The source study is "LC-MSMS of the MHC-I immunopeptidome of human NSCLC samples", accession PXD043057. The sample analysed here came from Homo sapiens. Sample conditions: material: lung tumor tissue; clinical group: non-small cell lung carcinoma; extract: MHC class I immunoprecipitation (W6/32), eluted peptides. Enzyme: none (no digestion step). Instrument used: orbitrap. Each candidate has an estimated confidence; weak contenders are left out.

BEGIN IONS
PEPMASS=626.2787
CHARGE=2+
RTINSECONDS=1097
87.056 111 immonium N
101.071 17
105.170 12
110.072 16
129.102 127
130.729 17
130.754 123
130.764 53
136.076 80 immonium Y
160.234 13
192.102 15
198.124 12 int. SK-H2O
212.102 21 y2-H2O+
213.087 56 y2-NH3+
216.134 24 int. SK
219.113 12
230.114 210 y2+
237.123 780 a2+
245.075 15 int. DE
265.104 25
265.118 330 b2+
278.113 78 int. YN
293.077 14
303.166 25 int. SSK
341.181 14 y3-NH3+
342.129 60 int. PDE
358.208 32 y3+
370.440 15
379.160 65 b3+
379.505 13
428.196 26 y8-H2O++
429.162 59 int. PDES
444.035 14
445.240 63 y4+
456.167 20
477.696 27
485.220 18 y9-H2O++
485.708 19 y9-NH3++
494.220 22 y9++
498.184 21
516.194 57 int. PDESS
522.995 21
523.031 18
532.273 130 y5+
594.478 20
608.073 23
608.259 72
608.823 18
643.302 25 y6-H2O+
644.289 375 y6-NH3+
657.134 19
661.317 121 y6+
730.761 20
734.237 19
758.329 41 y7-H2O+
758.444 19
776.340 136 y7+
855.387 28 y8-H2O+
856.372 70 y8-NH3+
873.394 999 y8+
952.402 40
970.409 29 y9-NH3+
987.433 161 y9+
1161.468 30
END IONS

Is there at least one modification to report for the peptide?
None.

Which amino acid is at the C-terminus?
Residue: asparagine (N).

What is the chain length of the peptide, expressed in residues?
11 residues in total.

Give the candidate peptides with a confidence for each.
TYNPDESSKPN 0.99

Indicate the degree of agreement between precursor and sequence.
The m/z should be 626.2780 in theory, so the error is +1.1 ppm.

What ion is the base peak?
The identity of the m/z 873.394 peak is y8+: the last 8 residues (PDESSKPN), charge 1+.

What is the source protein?
Fibrinogen gamma chain (FGG, P02679), residues 93 to 103.

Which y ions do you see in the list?
y2, y3, y4, y5, y6, y7, y8 and y9.